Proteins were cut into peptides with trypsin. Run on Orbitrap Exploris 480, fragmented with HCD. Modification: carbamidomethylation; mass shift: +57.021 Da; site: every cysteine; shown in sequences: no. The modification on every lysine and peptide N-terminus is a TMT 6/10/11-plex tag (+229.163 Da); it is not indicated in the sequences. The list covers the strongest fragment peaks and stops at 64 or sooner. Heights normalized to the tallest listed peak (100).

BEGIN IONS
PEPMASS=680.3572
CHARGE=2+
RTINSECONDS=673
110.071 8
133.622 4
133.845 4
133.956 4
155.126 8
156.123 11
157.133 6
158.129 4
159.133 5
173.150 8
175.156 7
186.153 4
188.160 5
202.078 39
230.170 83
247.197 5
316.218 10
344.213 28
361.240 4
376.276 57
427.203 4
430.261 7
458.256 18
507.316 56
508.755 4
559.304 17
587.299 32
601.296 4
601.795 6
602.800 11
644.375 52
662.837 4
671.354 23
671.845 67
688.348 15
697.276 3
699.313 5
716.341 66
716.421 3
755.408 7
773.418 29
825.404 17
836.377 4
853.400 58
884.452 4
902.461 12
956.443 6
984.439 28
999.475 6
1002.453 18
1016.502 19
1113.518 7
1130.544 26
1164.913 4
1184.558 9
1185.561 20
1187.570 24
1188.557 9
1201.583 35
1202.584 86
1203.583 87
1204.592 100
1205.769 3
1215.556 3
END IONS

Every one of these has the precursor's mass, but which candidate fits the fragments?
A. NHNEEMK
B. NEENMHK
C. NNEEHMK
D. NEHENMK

Pick C, NNEEHMK. In terms of matched b and y ions, the counts are 8 for A, 7 for B, 14 for C and 8 for D.

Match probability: 99%
Peaks accounted for:
110.071	immonium H
230.170	whole tag
316.218	a1
344.213	b1
376.276	y1
427.203	b5^2
430.261	a2
458.256	b2
507.316	y2
508.755	y6^2
559.304	a3
587.299	b3
644.375	y3
671.354	precursor-H2O^2
671.845	precursor-NH3^2
688.348	a4
699.313	b4-NH3
716.341	b4
755.408	y4-H2O
773.418	y4
825.404	a5
836.377	b5-NH3
853.400	b5
884.452	y5-H2O
902.461	y5
956.443	a6
984.439	b6
999.475	y6-NH3
1016.502	y6